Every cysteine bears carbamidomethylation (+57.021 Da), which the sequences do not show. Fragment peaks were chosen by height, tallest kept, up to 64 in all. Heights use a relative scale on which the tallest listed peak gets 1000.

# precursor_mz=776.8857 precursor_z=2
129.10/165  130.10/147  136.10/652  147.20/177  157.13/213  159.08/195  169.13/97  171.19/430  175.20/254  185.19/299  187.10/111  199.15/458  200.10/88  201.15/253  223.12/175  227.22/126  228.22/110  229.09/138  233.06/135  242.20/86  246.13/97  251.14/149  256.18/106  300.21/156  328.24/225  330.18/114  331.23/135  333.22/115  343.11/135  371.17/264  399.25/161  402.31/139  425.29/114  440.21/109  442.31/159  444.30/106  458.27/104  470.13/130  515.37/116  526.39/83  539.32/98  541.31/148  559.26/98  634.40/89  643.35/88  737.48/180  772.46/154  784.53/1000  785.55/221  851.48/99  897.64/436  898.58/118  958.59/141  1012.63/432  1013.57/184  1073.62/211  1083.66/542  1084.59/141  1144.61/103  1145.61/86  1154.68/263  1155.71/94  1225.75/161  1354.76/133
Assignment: YSGTADWEQIAALK
Reliability: 0.99
Elemental formula: C70H105N17O23
Calculated monoisotopic mass: 1551.7569 Da
Share of listed intensity explained: 18%
Bond coverage: 10 of 13
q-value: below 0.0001
Taxon: Mycolicibacterium smegmatis
Measured neutral mass: 1551.757 Da
Identified fragments:
129.10/165(y1-H2O)  130.10/147(?)  136.10/652(?)  147.20/177(y1)  157.13/213(?)  159.08/195(immonium W)  169.13/97(?)  171.19/430(?)  175.20/254(?)  185.19/299(?)  187.10/111(?)  199.15/458(?)  200.10/88(?)  201.15/253(?)  223.12/175(a2)  227.22/126(?)  228.22/110(?)  229.09/138(?)  233.06/135(b2-H2O)  242.20/86(y2-H2O)  246.13/97(?)  251.14/149(b2)  256.18/106(?)  300.21/156(?)  328.24/225(?)  330.18/114(?)  331.23/135(y3)  333.22/115(?)  343.11/135(?)  371.17/264(?)  399.25/161(?)  402.31/139(y4)  425.29/114(?)  440.21/109(?)  442.31/159(?)  444.30/106(?)  458.27/104(?)  470.13/130(?)  515.37/116(y5)  526.39/83(?)  539.32/98(?)  541.31/148(?)  559.26/98(?)  634.40/89(?)  643.35/88(y6)  737.48/180(?)  772.46/154(y7)  784.53/1000(?)  785.55/221(?)  851.48/99(?)  897.64/436(?)  898.58/118(?)  958.59/141(y8)  1012.63/432(?)  1013.57/184(?)  1073.62/211(y9)  1083.66/542(?)  1084.59/141(?)  1144.61/103(y10)  1145.61/86(y10 13C)  1154.68/263(?)  1155.71/94(?)  1225.75/161(?)  1354.76/133(?)

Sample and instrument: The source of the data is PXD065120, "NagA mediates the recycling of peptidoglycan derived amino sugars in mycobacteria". The biological material was derived from Mycolicibacterium smegmatis. Sample conditions: material: whole cells; medium: Middlebrook 7H9; time: mid-exponential phase (OD600 0.8); genotype: wild type. Peptides were generated by digestion with trypsin. Spectra were acquired on Orbitrap Fusion. The fragment scans are low resolution (about ±0.5 m/z).